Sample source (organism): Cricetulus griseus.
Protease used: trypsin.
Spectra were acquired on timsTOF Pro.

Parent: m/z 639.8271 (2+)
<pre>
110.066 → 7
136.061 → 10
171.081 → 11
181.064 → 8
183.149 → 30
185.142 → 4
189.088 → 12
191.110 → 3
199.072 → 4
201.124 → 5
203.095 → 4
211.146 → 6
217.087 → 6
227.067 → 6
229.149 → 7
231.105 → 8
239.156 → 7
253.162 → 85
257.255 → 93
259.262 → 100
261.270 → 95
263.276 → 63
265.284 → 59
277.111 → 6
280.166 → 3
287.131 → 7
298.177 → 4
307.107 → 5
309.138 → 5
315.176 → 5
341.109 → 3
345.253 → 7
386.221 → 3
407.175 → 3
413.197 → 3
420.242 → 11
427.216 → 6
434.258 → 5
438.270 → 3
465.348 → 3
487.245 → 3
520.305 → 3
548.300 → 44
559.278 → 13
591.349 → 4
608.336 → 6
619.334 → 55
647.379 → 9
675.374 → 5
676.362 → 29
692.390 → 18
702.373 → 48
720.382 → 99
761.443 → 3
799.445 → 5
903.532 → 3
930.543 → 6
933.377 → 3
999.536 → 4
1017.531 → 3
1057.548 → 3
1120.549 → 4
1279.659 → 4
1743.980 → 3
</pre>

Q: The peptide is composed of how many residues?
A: 9 residues.

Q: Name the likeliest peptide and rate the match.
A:
1. (tmtpro)-DQATPLSEN [highly likely]

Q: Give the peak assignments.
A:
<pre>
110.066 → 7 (?)
136.061 → 10 (?)
171.081 → 11 (?)
181.064 → 8 (?)
183.149 → 30 (?)
185.142 → 4 (?)
189.088 → 12 (?)
191.110 → 3 (?)
199.072 → 4 (?)
201.124 → 5 (?)
203.095 → 4 (?)
211.146 → 6 (?)
217.087 → 6 (?)
227.067 → 6 (?)
229.149 → 7 (?)
231.105 → 8 (?)
239.156 → 7 (?)
253.162 → 85 (?)
257.255 → 93 (?)
259.262 → 100 (?)
261.270 → 95 (?)
263.276 → 63 (?)
265.284 → 59 (?)
277.111 → 6 (?)
280.166 → 3 (PLS-H2O internal)
287.131 → 7 (?)
298.177 → 4 (PLS internal)
307.107 → 5 (?)
309.138 → 5 (?)
315.176 → 5 (?)
341.109 → 3 (?)
345.253 → 7 (?)
386.221 → 3 (?)
407.175 → 3 (?)
413.197 → 3 (?)
420.242 → 11 (b1)
427.216 → 6 (PLSE internal)
434.258 → 5 (?)
438.270 → 3 (?)
465.348 → 3 (?)
487.245 → 3 (?)
520.305 → 3 (a2)
548.300 → 44 (b2)
559.278 → 13 (y5)
591.349 → 4 (a3)
608.336 → 6 (?)
619.334 → 55 (b3)
647.379 → 9 (?)
675.374 → 5 (?)
676.362 → 29 (?)
692.390 → 18 (a4)
702.373 → 48 (b4-H2O)
720.382 → 99 (b4)
761.443 → 3 (?)
799.445 → 5 (?)
903.532 → 3 (?)
930.543 → 6 (?)
933.377 → 3 (?)
999.536 → 4 (b7-H2O)
1017.531 → 3 (?)
1057.548 → 3 (?)
1120.549 → 4 (?)
1279.659 → 4 (?)
1743.980 → 3 (?)
</pre>